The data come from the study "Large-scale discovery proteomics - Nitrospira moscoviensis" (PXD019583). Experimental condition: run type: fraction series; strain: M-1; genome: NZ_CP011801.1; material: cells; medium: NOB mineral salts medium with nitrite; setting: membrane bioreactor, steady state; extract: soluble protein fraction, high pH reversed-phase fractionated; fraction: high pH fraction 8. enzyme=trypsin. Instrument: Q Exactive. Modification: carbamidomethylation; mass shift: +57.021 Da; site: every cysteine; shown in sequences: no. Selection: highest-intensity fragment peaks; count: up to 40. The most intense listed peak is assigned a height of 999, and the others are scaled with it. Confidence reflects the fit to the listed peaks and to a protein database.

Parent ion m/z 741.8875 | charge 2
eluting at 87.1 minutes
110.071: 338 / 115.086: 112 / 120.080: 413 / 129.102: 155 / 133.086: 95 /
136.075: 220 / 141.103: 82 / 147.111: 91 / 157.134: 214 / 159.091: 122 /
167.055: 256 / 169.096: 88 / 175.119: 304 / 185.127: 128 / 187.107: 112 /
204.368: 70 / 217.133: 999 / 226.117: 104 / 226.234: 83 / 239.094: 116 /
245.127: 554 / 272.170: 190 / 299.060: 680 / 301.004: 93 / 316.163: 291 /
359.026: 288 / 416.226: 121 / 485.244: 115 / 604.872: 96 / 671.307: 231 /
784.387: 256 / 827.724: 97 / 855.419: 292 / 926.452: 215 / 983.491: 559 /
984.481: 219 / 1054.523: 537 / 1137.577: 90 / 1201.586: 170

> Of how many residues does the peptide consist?
A total of 14 residues.

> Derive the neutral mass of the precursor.
Using (m/z − 1.00728) × 2, the mass is 1481.760 Da.

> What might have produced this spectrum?
LAPFAGAAIGEYFR
Match confidence: 0.99

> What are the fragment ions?
* 175.119 = y1
* 485.244 = y3
* 671.307 = y5
* 784.387 = y6
* 855.419 = y7
* 926.452 = y8
* 983.491 = y9
* 1054.523 = y10
* 1201.586 = y11
* 185.127 = b2
* 157.134 = a2
* 316.163 = int APF
* 120.080 = immonium F
* 136.075 = immonium Y

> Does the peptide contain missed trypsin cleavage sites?
Missed sites: 0.

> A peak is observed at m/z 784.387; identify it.
m/z 784.387 is assigned as y6, that is, the last 6 residues (IGEYFR), charge 1+.